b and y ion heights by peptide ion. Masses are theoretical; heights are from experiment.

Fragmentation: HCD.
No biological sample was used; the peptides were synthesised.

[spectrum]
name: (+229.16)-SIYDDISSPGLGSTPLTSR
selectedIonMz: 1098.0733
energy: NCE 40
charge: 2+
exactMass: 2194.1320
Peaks
1765.860   2 y17+;
1602.797   2 y16+;
1487.770   7 y15+;
1372.743   18 y14+;
1264.626   3 b10+;
1259.659   9 y13+;
1172.627   7 y12+;
1110.552   9 b8+;
1085.595   22 y11+;
1023.520   11 b7+;
988.542   4 y10+;
936.488   15 b6+;
931.521   3 y9+;
823.404   89 b5+;
818.437   8 y8+;
761.415   5 y7+;
708.377   43 b4+;
674.383   4 y6+;
593.350   15 b3+;
573.336   27 y5+;
476.283   2 y4+;
430.286   49 b2+;
363.199   8 y3+;
317.202   100 b1+;
262.151   10 y2+;
175.119   33 y1+

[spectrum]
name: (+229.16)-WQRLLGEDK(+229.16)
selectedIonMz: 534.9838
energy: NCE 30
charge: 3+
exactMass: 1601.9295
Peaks
544.308   26 b2+;
530.322   9 y7++;
492.303   17 b6++;
491.303   53 y2+;
463.792   10 b5++;
452.271   2 y6++;
416.250   41 b1+;
407.250   10 b4++;
395.729   2 y5++;
376.276   100 y1+;
350.708   58 b3++;
246.155   2 y2++

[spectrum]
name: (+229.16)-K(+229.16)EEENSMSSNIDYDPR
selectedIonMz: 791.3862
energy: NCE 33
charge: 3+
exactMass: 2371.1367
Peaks
1393.703   2 b8+;
1050.993   28 b14++;
993.480   2 b13++;
979.448   2 y8+;
911.948   13 b12++;
854.435   9 b11++;
797.893   13 b10++;
740.871   5 b9++;
697.355   9 b8++;
653.839   7 b7++;
588.319   10 b6++;
550.262   2 y4+;
544.803   5 b5++;
423.260   2 b3++;
358.739   4 b2++;
272.172   100 y2+;
175.119   9 y1+

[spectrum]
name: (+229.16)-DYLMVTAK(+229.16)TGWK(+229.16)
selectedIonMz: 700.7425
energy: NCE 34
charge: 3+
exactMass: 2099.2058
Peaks
1249.767   8 y7+;
1148.719   7 y6+;
1077.682   7 y5+;
1023.538   10 b7+;
952.501   18 b6+;
878.515   55 y11++;
862.976   20 b11++;
851.453   35 b5+;
796.984   44 y10++;
769.936   22 b10++;
752.385   59 b4+;
741.426   50 b9++;
740.442   72 y9++;
720.424   77 y4+;
690.902   98 b8++;
674.921   49 y8++;
625.387   66 y7++;
621.345   66 b3+;
619.377   54 y3+;
574.863   36 y6++;
562.355   23 y2+;
539.345   36 y5++;
508.260   52 b2+;
376.276   66 y1+;
345.197   100 b1+

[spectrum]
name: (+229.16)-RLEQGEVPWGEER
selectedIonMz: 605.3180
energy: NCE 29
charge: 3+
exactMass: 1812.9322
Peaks
1186.549   3 y10+;
1058.490   5 y9+;
1041.589   17 b7+;
1001.469   2 y8+;
942.521   45 b6+;
872.426   11 y7+;
820.418   6 b12++;
813.478   5 b5+;
773.358   98 y6+;
755.896   14 b11++;
691.375   9 b10++;
676.305   34 y5+;
662.864   5 b9++;
628.398   6 b3+;
569.825   12 b8++;
521.298   36 b7++;
490.226   26 y4+;
471.764   100 b6++;
436.717   1 y7++;
433.204   2 y3+;
407.243   12 b5++;
387.182   29 y6++;
386.271   3 b1+;
378.732   6 b4++;
314.703   14 b3++;
304.162   43 y2+;
193.639   5 b1++;
175.119   31 y1+

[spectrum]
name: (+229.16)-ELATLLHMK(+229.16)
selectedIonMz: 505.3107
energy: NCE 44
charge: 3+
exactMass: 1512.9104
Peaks
870.543   11 y5+;
757.459   34 y4+;
644.375   100 y3+;
543.334   48 b3+;
507.316   91 y2+;
504.308   1 b7++;
472.297   26 b2+;
376.276   55 y1+;
359.213   21 b1+;
322.691   27 y3++

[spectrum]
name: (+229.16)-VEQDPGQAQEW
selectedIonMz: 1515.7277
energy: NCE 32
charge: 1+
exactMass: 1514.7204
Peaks
1311.638   11 b10+;
1182.595   11 b9+;
1054.537   13 b8+;
983.500   20 b7+;
930.395   1 y8+;
855.441   7 b6+;
815.368   15 y7+;
701.367   100 b4+;
586.340   9 b3+;
458.281   11 b2+;
329.239   8 b1+

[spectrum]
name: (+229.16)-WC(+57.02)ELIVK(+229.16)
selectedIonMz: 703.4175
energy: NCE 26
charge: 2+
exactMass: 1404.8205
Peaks
1030.559   50 b6+;
990.586   56 y6+;
931.491   76 b5+;
830.555   18 y5+;
818.407   48 b4+;
705.323   62 b3+;
701.512   67 y4+;
588.428   50 y3+;
576.280   22 b2+;
475.344   85 y2+;
416.250   76 b1+;
376.276   100 y1+

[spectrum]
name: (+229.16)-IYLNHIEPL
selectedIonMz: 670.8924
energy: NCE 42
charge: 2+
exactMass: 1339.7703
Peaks
870.503   11 b5+;
733.445   100 b4+;
619.402   34 b3+;
506.318   29 b2+;
435.755   15 b5++;
343.254   22 b1+;
229.155   34 y2+;
132.102   7 y1+

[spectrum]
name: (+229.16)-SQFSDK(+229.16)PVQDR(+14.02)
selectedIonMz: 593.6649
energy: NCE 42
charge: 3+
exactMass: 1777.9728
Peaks
1187.658   1 y8+;
1100.626   1 y7+;
985.599   2 y6+;
795.930   8 b10++;
794.388   33 b5+;
738.417   2 b9++;
731.896   2 y10++;
679.361   5 b4+;
674.387   5 b8++;
667.867   4 y9++;
628.341   19 y5+;
624.853   3 b7++;
594.333   27 y8++;
592.329   8 b3+;
576.327   22 b6++;
550.817   2 y7++;
531.289   3 y4+;
493.303   47 y6++;
445.261   24 b2+;
432.220   5 y3+;
317.202   20 b1+;
304.162   5 y2+;
189.135   100 y1+

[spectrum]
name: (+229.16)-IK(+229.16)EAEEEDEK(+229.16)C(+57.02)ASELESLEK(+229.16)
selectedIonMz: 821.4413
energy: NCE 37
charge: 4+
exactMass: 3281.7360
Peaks
1531.789   3 b9+;
1454.241   3 b19++;
1402.747   10 b8+;
1394.703   9 y10+;
1333.178   4 b17++;
1289.662   12 b16++;
1287.720   3 b7+;
1234.673   9 y9+;
1227.602   6 y17++;
1225.140   10 b15++;
1192.083   4 y16++;
1168.598   26 b14++;
1163.636   15 y8+;
1127.562   8 y15++;
1104.077   9 b13++;
1076.604   13 y7+;
1063.040   5 y14++;
1060.561   10 b12++;
1029.635   4 b5+;
1025.042   7 b11++;
998.519   9 y13++;
980.837   8 y19+++;
969.830   6 b19+++;
947.561   29 y6+;
945.027   8 b10++;
941.006   24 y12++;
926.816   2 b18+++;
900.592   3 b4+;
889.121   23 b17+++;
876.484   14 y11++;
860.110   54 b16+++;
834.477   53 y5+;
829.555   6 b3+;
817.096   26 b15+++;
779.401   100 b14+++;
766.398   15 b9++;
736.387   42 b13+++;
707.376   29 b12+++;
705.434   85 y4+;
701.877   60 b8++;
700.512   3 b2+;
683.697   25 b11+++;
644.363   16 b7++;
630.354   19 b10+++;
618.402   37 y3+;
579.842   20 b6++;
515.321   30 b5++;
505.318   84 y2+;
450.800   16 b4++;
415.281   30 b3++;
376.276   80 y1+;
353.221   2 y4++;
350.760   8 b2++;
343.254   21 b1+;
309.705   2 y3++